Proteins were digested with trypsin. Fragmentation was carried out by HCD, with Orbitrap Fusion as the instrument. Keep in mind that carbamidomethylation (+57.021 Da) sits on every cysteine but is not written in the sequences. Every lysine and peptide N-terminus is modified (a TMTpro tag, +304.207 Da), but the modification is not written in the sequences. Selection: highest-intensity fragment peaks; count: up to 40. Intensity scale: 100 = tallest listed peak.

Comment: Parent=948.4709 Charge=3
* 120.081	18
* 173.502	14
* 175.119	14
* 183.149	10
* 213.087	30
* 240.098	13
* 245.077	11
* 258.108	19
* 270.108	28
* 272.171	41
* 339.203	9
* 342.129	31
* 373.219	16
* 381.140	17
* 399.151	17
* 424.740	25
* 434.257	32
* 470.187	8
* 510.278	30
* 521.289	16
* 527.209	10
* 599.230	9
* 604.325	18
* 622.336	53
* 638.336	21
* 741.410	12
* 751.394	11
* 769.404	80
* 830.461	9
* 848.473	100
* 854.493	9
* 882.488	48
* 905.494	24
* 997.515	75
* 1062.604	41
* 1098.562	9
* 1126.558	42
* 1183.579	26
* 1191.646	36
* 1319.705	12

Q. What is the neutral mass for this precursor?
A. A neutral mass of 2842.391 Da follows from (m/z − 1.00728) × 3.

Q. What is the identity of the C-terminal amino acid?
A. Arginine, symbol R.

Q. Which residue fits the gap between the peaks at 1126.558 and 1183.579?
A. The observed gap, 57.021, agrees with the residue mass of glycine (G), 57.021.

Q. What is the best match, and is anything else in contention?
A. ESTFLDEGPDEQEITPLQHTPR - 99%

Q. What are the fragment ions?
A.
120.081  F immonium
175.119  y1+
213.087  int(PD)
240.098  int(EQ-H2O)
245.077  int(DE)
258.108  int(EQ)
270.108  int(GPD)
272.171  y2+
339.203  int(PLQ)
342.129  int(PDE)
373.219  y3+
399.151  int(DEGP)
424.740  y7++
434.257  b1+
470.187  int(PDEQ)
510.278  y4+
521.289  b2+
599.230  int(PDEQE)
604.325  b3-H2O+
622.336  b3+
638.336  y5+
741.410  a4+
751.394  b4-H2O+
769.404  b4+
830.461  y7-H2O+
848.473  y7+
854.493  a5+
882.488  b5+
997.515  b6+
1062.604  y9+
1098.562  a7+
1126.558  b7+
1183.579  b8+
1191.646  y10+
1319.705  y11+